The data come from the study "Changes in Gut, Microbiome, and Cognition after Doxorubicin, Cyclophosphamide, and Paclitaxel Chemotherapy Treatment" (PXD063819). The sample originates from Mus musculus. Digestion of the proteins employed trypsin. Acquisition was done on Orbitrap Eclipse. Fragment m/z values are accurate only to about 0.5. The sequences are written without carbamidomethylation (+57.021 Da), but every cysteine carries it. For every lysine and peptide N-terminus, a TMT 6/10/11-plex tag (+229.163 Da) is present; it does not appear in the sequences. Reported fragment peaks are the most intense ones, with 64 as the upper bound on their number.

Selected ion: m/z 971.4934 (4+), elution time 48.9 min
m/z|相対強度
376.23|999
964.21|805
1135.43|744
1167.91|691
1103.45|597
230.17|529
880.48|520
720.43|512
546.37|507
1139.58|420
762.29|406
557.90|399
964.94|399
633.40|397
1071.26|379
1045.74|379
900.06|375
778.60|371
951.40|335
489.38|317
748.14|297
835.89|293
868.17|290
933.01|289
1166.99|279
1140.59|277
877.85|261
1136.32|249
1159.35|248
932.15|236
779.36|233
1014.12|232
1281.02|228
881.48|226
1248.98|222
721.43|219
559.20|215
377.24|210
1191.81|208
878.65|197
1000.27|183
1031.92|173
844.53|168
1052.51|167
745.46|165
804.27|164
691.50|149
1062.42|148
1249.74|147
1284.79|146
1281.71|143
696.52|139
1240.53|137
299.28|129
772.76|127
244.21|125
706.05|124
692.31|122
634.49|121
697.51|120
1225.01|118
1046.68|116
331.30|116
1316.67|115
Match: TNNWVNRPPTLM[+15.9949]EQYNEINAISTACSSGLK - 99%
Modifications: oxidation on M12
Calculated monoisotopic mass: 3881.9446 Da
Backbone bonds with an ion: 20 of 29
Protein: Aminopeptidase N (Anpep, P97449)
Organism: Mus musculus
Precursor neutral mass: 3881.944 Da
What each peak is: 331.30 b1 | 376.23 y1 | 377.24 y1 13C | 489.38 y2 | 546.37 y3 | 557.90 b7 2+ | 559.20 b3 | 633.40 y4 | 634.49 y4 13C | 720.43 y5 | 721.43 y5 13C | 745.46 b4 | 835.89 b12 2+ | 844.53 b5 | 880.48 y6 | 881.48 y6 13C | 900.06 b13 2+ | 951.40 y7 | 964.21 b14 2+ | 1014.12 y25 3+ | 1045.74 b15 2+ | 1052.51 y8 | 1139.58 y9 | 1140.59 y9 13C | 1166.99 b17 2+ | 1281.02 b19 2+